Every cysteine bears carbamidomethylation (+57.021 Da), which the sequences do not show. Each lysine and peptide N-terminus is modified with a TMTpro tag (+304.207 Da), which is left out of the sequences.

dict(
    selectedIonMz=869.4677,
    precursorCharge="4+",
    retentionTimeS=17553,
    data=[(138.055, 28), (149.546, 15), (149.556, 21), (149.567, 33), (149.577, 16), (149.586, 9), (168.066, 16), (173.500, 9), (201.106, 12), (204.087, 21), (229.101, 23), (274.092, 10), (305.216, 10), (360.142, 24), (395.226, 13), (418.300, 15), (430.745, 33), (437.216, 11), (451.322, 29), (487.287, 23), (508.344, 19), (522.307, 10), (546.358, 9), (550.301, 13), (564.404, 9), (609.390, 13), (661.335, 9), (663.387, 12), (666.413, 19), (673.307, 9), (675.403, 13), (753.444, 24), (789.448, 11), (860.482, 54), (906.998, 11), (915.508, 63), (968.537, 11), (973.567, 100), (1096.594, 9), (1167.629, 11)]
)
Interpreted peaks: 451.322 -> y1, 508.344 -> y2, 609.390 -> y3, 666.413 -> y4, 753.444 -> y5, 968.537 -> y7, 1096.594 -> y8, 1167.629 -> y9, 915.508 -> y15++, 418.300 -> b1, 546.358 -> b2, 675.403 -> b3, 789.448 -> b4, 860.482 -> b5, 973.567 -> b6, 906.998 -> y15-NH3++, 201.106 -> int. PM-CO, 229.101 -> int. PM, 360.142 -> int. PMM, 437.216 -> int. PPQN, 550.301 -> int. PPQNL, 663.387 -> int. PPQNLI, 673.307 -> int. PMMLAE, 305.216 -> tag ion
Proposed peptide: IQENALPMMLAEPPQNLIAQSQSGTGK - 99%
PTMs: only the fixed ones
Molecular formula: C138[13C]14H254N36[15N]4O47S2
Monoisotopic mass: 3473.8508 Da
Precursor mass error: -2.6 ppm
Matched intensity: 66%
Taxon: Mus musculus
Measured neutral mass: 3473.842 Da
Stretches of unproven order: P7-E12, P13-I18, S21-Q22

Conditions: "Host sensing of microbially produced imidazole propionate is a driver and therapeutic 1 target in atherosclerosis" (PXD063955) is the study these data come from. Material from Mus musculus was analysed. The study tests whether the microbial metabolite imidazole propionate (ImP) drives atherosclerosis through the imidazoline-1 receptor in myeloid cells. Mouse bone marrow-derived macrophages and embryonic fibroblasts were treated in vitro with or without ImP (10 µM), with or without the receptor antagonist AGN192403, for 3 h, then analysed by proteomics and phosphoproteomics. Enzyme used for proteolysis: trypsin. The instrument was Orbitrap Fusion, and the fragmentation method was HCD.